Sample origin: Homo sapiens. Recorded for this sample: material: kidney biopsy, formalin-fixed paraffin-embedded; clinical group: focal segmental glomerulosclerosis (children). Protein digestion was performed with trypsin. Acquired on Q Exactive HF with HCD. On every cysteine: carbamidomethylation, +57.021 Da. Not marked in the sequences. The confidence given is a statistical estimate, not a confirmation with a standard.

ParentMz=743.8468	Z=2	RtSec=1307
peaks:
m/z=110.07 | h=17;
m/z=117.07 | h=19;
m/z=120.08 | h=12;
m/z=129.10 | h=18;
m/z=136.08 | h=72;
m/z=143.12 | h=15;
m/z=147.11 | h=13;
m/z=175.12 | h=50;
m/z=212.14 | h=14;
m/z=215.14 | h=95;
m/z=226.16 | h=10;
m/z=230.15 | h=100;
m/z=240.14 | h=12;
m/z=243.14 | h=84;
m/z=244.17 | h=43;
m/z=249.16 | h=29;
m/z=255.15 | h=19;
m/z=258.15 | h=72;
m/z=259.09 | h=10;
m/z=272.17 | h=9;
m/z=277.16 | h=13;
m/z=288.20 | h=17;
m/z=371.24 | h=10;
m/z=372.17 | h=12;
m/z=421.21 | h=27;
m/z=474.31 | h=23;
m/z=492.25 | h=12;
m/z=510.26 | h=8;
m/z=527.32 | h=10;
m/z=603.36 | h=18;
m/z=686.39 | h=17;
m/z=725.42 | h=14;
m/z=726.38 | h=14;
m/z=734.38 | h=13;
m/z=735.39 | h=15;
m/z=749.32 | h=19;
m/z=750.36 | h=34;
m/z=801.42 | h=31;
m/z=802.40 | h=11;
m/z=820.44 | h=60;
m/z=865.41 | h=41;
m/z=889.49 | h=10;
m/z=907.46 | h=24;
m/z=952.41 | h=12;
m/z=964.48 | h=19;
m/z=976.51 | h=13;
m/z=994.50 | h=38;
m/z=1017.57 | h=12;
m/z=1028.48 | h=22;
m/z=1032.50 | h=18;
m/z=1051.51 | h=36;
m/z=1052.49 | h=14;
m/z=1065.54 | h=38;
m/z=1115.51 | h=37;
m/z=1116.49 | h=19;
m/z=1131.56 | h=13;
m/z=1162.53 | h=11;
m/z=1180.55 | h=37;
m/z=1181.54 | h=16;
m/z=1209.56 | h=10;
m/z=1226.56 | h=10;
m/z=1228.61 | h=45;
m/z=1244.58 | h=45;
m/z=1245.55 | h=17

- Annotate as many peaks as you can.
  175.12: y1
288.20: y2
474.31: y4
603.36: y5
865.41: y7
1028.48: y8
1115.51: y9
243.14: b2
686.39: y6-CH4SO
801.42: y7-CH4SO
964.48: y8-CH4SO
1051.51: y9-CH4SO
1180.55: y10-CH4SO
215.14: a2
136.08: imm(Y)

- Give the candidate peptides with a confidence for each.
  LEESYDM[Oxidation]ESVLR (0.99)

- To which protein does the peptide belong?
  Serpin B6 (SERPINB6, P35237), residues 276 to 287.

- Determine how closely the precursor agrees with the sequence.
  m/z calculated: 743.8401. Resulting error: +9.0 ppm.

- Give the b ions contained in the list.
  b2.

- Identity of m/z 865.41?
  That peak, m/z 865.41, is y7: the last 7 residues (DMESVLR), charge 1+.